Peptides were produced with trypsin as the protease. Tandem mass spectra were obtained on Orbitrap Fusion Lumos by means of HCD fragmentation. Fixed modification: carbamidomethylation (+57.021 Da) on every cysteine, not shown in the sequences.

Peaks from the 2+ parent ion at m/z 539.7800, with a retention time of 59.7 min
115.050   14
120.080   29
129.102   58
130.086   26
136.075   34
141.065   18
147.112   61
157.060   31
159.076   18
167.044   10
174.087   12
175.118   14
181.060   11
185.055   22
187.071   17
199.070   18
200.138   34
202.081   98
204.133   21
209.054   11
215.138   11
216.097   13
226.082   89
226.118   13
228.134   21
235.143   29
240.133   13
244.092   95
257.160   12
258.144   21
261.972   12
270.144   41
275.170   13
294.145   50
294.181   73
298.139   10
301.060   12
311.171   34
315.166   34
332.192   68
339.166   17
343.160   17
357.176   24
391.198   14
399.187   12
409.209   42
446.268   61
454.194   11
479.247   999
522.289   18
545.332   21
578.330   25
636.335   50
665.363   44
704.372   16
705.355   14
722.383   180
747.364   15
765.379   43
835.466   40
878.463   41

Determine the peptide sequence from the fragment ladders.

Taking the precursor at m/z 539.7800 with its charge of 2+, we get a neutral mass of 1077.545 Da.

The y ions, taken from the C-terminus, build up from water plus a proton (19.018):
y1 147.112: +128.094 = K
y2 275.170: +128.058 = Q
y3 332.192: +57.022 = G
y5 578.330: +246.138 = tentatively F + V, order unknown
y6 665.363: +87.033 = S
y7 722.383: +57.020 = G
y8 835.466: +113.083 = L/I
MH+ exceeds the last y ion by 243.09, corresponding to tentatively D + Q, or E + N, or G + W, order unknown

b series, N-terminal end first, starting from the mass of a proton (1.007):
b2 244.092: +243.085 = tentatively D + Q, or E + N, or G + W, order unknown
b3 357.176: +113.084 = L/I
b? 747.364: +390.188 = an open gap
Step from the last b ion to MH+ less water: 313.18 = an open gap

What the steps support is [243.085 Da]LGS[246.138 Da]GQK; they leave the rest open. Leu and Ile weigh the same, so both are written L.

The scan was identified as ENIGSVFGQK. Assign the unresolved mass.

243.085 = EN (calculated 243.086)
246.138 = VF (calculated 246.137)
Whole peptide: calculated 1077.545 Da, measured 1077.545.

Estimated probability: 0.99
Marked peaks: 147.11 y1+; 275.17 y2+; 332.19 y3+; 578.33 y5+; 665.36 y6+; 722.38 y7+; 835.47 y8+; 244.09 b2+; 357.18 b3+; 747.36 b7+; 129.10 y1-H2O+; 130.09 y1-NH3+; 257.16 y2-H2O+; 258.14 y2-NH3+; 315.17 y3-NH3+; 704.37 y7-H2O+; 705.36 y7-NH3+; 226.08 b2-H2O+; 339.17 b3-H2O+; 216.10 a2+; 391.20 int(GSVF); 120.08 immonium F